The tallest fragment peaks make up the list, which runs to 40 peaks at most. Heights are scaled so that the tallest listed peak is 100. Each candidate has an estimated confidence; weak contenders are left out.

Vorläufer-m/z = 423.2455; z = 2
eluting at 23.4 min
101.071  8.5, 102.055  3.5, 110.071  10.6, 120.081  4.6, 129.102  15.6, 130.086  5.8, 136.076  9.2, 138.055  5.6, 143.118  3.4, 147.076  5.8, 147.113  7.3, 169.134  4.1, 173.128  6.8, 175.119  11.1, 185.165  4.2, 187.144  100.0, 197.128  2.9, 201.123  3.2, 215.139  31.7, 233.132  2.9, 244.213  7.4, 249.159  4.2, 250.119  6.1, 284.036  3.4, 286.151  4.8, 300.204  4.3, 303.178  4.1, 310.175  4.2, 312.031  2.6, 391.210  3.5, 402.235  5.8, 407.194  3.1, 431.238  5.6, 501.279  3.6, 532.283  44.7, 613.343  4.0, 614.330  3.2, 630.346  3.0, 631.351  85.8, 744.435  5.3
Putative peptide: TLVTQQR
ID confidence: very high
Lower-ranked matches: none found
Modified residues: none; Molecular formula: C35H64N12O12; Mass error: -0.3 ppm; Cleavages seen: 6 of 6; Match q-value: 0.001; Species: Entamoeba histolytica; Order not fixed by the main ion series: none
Peaks accounted for: 187.14 [a2+]; 631.35 [y5+]; 532.28 [y4+]; 215.14 [b2+]; 175.12 [y1+]; 101.07 [Q immonium]; 173.13 [int(VT-CO)]; 431.24 [y3+]; 744.44 [y6+]; 286.15 [y2-NH3+]; 303.18 [y2+]; 613.34 [y5-H2O+]; 201.12 [int(VT)]; 614.33 [y5-NH3+]; 197.13 [b2-H2O+]

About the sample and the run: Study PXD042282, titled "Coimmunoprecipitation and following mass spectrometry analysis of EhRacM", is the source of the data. Species of origin: Entamoeba histolytica HM-1:IMSS. Sample conditions: strain: HM-1:IMSS; material: trophozoites; genotype: HA-EhRacM overexpression; treatment: DSP crosslinking; medium: BIS medium; extract: anti-HA co-immunoprecipitation eluate. The sample was digested using trypsin. The instrument was Orbitrap Fusion Lumos.